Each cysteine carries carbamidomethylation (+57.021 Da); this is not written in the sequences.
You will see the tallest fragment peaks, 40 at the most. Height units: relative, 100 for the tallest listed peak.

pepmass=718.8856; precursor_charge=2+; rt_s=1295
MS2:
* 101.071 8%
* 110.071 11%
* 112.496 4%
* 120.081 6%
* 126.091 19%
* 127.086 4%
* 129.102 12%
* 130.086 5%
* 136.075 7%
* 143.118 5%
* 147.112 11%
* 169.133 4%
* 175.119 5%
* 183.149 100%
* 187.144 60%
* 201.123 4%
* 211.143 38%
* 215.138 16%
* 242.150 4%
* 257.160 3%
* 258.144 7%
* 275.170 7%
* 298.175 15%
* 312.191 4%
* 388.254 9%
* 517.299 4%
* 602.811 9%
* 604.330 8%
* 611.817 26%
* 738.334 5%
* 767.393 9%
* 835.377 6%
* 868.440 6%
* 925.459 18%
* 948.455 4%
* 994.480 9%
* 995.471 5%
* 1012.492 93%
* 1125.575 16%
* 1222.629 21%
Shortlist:
  TLPISGTYSELQK, confident
Formula: C64H105N15O22 | Precursor mass error: +0.5 ppm | Bond coverage: 11 of 12 | Protein match: Xaa-Pro aminopeptidase 1 (pepPI, P0A3Z1) | Residues: 324-336 | Taxon: Streptomyces coelicolor | Observed mass: 1435.757 Da
Identified fragments:
- 101.071: Imm-Q
- 129.102: y1-H2O
- 130.086: y1-NH3
- 136.075: Imm-Y
- 147.112: y1
- 183.149: internal LP-CO
- 187.144: a2
- 201.123: internal IS
- 211.143: internal LP
- 215.138: b2
- 242.150: internal LQ
- 257.160: y2-H2O
- 258.144: y2-NH3
- 275.170: y2
- 298.175: internal PIS
- 312.191: b3
- 388.254: y3
- 517.299: y4
- 602.811: y11-H2O++
- 604.330: y5
- 611.817: y11++
- 767.393: y6
- 868.440: y7
- 925.459: y8
- 994.480: y9-H2O
- 995.471: y9-NH3
- 1012.492: y9
- 1125.575: y10
- 1222.629: y11

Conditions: The sample was sourced from Streptomyces coelicolor. Proteins were proteolysed with trypsin. The measurements used Q Exactive HF-X as the mass spectrometer and HCD for fragmentation.